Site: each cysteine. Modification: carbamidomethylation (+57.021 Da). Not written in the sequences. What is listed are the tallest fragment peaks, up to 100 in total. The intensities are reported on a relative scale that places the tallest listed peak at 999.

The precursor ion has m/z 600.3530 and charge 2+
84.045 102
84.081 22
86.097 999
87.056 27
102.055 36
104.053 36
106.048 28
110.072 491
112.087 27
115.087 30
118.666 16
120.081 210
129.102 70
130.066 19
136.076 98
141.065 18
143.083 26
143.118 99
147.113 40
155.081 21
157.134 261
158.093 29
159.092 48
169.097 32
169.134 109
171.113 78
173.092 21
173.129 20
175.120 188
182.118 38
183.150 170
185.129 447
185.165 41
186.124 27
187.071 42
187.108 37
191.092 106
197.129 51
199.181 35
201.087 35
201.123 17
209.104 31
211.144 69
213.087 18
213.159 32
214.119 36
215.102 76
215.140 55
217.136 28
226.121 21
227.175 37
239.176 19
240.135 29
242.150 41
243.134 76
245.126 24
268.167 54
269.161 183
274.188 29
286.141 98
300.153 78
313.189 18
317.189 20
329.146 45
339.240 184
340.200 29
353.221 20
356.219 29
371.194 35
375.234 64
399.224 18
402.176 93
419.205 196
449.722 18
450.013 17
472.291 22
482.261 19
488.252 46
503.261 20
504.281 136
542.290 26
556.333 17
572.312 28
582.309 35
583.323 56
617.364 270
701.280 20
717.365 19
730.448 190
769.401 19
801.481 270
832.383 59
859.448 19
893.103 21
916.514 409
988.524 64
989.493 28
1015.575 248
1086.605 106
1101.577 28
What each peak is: [(175.120, "y1"), (375.234, "y3"), (504.281, "y4"), (617.364, "y5"), (730.448, "y6"), (801.481, "y7"), (916.514, "y8"), (1015.575, "y9"), (1086.605, "y10"), (185.129, "b2"), (399.224, "b4"), (158.093, "y1-NH3"), (245.126, "y2-NH3"), (157.134, "a2"), (143.118, "internal AV-CO"), (171.113, "internal AV"), (173.129, "internal LS-CO"), (187.071, "internal DA"), (187.108, "internal VD-CO"), (199.181, "internal LL-CO"), (201.123, "internal LS"), (215.102, "internal VD"), (215.140, "internal LE-CO"), (227.175, "internal LL"), (243.134, "internal LE"), (286.141, "internal AVD"), (356.219, "internal LLE"), (84.045, "imm. E-H2O"), (86.097, "imm. L/I"), (102.055, "imm. E"), (112.087, "imm. R-NH3")]
First choice: LAVDALLELSR
Estimated confidence: 0.99
PTMs: none
Molecular formula: C53H94N14O17
Calculated mass: 1198.6921 Da
Precursor mass error: -0.6 ppm
Bond coverage: 9 of 10
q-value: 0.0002
From protein: Uncharacterized protein (SRIMR7_21585, A0ABY3Z4Q3)
Protein positions: 544-554

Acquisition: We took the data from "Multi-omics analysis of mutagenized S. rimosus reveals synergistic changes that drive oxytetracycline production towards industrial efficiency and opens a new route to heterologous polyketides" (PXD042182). The sample analysed here came from Streptomyces rimosus subsp. rimosus. Sample conditions: material: cells. Protease for the digest: trypsin. Tandem mass spectra were obtained on Q Exactive HF. Fragments with a clear isotope pattern were recalculated as singly charged ions.